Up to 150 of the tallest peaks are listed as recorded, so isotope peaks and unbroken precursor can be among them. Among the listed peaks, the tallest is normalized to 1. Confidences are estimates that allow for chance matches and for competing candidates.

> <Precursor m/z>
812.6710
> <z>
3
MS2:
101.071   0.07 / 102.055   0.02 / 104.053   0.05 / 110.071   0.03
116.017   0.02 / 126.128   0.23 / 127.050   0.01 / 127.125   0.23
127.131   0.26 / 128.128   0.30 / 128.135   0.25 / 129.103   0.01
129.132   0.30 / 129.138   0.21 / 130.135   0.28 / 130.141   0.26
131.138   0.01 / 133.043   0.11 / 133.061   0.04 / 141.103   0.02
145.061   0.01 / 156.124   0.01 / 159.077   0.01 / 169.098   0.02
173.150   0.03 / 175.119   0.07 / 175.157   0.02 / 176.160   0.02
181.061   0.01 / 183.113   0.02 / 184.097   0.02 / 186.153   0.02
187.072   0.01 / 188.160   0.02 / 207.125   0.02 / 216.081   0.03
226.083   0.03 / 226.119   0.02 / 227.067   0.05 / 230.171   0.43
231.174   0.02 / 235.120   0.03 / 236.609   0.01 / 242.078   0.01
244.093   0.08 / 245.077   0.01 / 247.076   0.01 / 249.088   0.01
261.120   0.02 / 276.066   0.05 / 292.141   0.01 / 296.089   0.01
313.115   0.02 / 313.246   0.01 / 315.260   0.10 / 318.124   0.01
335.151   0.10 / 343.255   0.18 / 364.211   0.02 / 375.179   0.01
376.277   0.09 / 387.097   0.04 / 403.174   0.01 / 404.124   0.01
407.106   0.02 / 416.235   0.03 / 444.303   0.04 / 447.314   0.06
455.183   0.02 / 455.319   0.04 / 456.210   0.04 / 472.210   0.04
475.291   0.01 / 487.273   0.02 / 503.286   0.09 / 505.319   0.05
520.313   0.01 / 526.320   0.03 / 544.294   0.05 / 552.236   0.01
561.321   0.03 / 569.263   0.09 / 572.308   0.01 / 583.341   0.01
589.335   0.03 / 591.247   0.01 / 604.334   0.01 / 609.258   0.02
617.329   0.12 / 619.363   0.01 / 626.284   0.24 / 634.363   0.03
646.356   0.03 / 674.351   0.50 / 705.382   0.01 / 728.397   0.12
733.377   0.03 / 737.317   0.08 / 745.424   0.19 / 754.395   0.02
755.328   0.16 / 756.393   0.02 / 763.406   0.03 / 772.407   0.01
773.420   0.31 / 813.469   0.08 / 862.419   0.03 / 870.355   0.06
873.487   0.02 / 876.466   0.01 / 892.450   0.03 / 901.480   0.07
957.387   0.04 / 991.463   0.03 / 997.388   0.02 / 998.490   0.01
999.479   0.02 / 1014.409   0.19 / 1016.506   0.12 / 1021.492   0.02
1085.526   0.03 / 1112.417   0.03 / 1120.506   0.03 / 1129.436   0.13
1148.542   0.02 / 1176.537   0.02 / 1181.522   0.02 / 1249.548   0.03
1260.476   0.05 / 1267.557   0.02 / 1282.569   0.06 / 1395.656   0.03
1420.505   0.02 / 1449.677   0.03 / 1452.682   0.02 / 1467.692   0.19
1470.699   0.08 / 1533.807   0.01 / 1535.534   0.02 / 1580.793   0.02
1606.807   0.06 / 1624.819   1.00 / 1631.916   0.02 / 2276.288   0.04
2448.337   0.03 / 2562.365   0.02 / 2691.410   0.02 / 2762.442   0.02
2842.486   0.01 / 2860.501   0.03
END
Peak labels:
mz,ion
175.119,y1
335.151,y2
472.210,y3
236.609,y3(2+)
569.263,y4
626.284,y5
755.328,y6
870.355,y7
957.387,y8
1014.409,y9
1129.436,y10
1260.476,y11
1420.505,y12
1535.534,y13
343.255,b1
503.286,b2
617.329,b3
674.351,b4
773.420,b5
901.480,b6
1016.506,b7
1176.537,b8
318.124,y2-17
455.183,y3-17
552.236,y4-17
609.258,y5-17
737.317,y6-18
997.388,y9-17
1112.417,y10-17
756.393,b5-17
998.490,b7-18
999.479,b7-17
315.260,a1
475.291,a2
589.335,a3
646.356,a4
745.424,a5
873.487,a6
1148.542,a8
127.050,internal GS-18
145.061,internal GS
159.077,internal EG-28
187.072,internal EG
207.125,internal PH-28
227.067,internal DE-18
235.120,internal PH
244.093,internal QD
245.077,internal DE
247.076,internal MD
276.066,internal DC[+57.0215]
292.141,internal GPH
404.124,internal QDC[+57.0215]
407.106,internal DC[+57.0215]M
101.071,immonium Q
102.055,immonium E
104.053,immonium M
110.071,immonium H
133.043,immonium C(cam)
230.171,cleaved tag
126.128,reporter ion
127.125,reporter ion
127.131,reporter ion
128.128,reporter ion
128.135,reporter ion
129.132,reporter ion
129.138,reporter ion
130.135,reporter ion
130.141,reporter ion
131.138,reporter ion
231.174,cleaved tag isotope
Likeliest peptide: [+229.1629]-LC[+57.0215]NGVQDC[+57.0215]MDGSDEGPHC[+57.0215]R
Match confidence: 0.99
Molecular formula: C91[13C]4H151N30[15N]O36S4
Matched intensity: 67%
Backbone bonds with an ion: 18 of 18
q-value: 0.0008
Source protein: Prolow-density lipoprotein receptor-related protein 1 (LRP1, Q07954)
Observed mass: 2434.991 Da

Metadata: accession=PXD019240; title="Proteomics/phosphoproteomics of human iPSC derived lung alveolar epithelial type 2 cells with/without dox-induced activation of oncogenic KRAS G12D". Source organism: Homo sapiens. The peptides result from digestion with trypsin. Spectrometer: Q Exactive HF-X. Fragment m/z values are singly charged equivalents where a charge could be assigned, and as recorded otherwise.